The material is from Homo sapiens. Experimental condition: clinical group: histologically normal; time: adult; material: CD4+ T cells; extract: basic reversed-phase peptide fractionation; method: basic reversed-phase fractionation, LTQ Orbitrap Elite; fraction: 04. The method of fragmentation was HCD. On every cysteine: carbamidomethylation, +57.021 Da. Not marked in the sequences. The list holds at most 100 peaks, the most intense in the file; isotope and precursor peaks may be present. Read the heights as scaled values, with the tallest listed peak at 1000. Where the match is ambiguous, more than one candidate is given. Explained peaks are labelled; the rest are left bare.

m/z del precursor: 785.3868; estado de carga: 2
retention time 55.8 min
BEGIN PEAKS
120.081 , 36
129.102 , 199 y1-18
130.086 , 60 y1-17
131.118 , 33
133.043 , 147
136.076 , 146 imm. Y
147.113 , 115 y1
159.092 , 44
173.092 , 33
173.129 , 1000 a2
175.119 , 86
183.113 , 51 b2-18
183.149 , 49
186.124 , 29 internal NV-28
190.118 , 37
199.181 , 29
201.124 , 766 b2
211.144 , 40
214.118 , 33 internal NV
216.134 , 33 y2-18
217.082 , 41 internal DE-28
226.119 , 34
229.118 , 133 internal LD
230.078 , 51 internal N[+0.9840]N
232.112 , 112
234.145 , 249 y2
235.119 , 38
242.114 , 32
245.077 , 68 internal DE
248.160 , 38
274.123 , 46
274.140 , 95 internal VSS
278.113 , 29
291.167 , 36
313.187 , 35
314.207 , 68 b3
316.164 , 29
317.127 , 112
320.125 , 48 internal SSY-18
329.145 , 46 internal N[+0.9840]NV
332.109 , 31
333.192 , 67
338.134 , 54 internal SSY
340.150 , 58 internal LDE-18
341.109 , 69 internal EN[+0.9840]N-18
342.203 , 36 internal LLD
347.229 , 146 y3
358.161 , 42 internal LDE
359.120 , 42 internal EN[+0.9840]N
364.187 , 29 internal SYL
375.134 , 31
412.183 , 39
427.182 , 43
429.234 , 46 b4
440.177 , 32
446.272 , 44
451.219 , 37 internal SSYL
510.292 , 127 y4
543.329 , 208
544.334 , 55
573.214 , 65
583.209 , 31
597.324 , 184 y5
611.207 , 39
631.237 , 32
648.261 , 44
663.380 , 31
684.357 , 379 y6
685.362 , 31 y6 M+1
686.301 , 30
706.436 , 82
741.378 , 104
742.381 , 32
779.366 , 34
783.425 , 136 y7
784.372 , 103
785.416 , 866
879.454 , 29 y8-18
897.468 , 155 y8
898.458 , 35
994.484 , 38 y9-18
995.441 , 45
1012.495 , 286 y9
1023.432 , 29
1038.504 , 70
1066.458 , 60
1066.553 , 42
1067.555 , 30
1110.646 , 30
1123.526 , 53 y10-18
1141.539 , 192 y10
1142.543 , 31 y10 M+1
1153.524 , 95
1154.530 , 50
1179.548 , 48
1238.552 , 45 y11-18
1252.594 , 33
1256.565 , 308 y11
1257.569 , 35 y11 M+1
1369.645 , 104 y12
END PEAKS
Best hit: SLLDEN[+0.9840]NVSSYLSK
Est. probability: 0.95
Modified residues: deamidation on N6 | Monoisotopic mass: 1568.7570 Da | Explained intensity: 62% | Backbone bonds with an ion: 12 of 13 | Protein: DNA-dependent protein kinase catalytic subunit (PRKDC, P78527) | Organism: Homo sapiens | Order not shown by the fragments: S1-L2